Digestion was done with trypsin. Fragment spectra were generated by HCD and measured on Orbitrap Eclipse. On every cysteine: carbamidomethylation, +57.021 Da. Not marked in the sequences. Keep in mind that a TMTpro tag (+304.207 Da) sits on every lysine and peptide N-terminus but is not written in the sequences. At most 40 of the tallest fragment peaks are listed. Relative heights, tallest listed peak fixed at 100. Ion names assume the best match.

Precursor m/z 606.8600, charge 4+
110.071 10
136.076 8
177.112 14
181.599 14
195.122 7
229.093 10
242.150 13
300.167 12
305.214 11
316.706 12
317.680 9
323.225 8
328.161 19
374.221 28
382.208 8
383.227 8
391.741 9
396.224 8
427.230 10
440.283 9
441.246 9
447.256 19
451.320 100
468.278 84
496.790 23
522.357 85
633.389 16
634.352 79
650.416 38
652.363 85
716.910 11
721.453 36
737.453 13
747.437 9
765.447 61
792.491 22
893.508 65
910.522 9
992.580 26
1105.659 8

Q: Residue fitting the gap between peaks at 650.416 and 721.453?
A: The observed gap, 71.037, agrees with the residue mass of alanine (A), 71.037.

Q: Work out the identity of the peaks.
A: {"imm. Y": 136.076, "internal-GGN": 229.093, "internal-LQ": 242.150, "cleaved tag": 305.214, "internal-GGNV": 328.161, "a1": 440.283, "y1": 451.320, "b1": 468.278, "y2": 522.357, "y3-NH3": 633.389, "b3-H2O": 634.352, "y3": 650.416, "b3": 652.363, "y4": 721.453, "a4": 737.453, "b4-H2O": 747.437, "b4": 765.447, "y5": 792.491, "b5": 893.508, "b6": 992.580, "b7": 1105.659}

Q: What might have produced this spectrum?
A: YPSLQVIGGNVVTAAQAK 0.99

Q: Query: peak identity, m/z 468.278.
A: m/z: 468.278 | Ion: b1 | Description: the first residue (Y), charge 1+

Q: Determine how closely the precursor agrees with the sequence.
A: Using the theoretical m/z of 606.8581, one obtains an error of +3.1 ppm.

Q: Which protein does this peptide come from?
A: Inosine-5'-monophosphate dehydrogenase 2 (Impdh2, P24547), residues 294 to 311.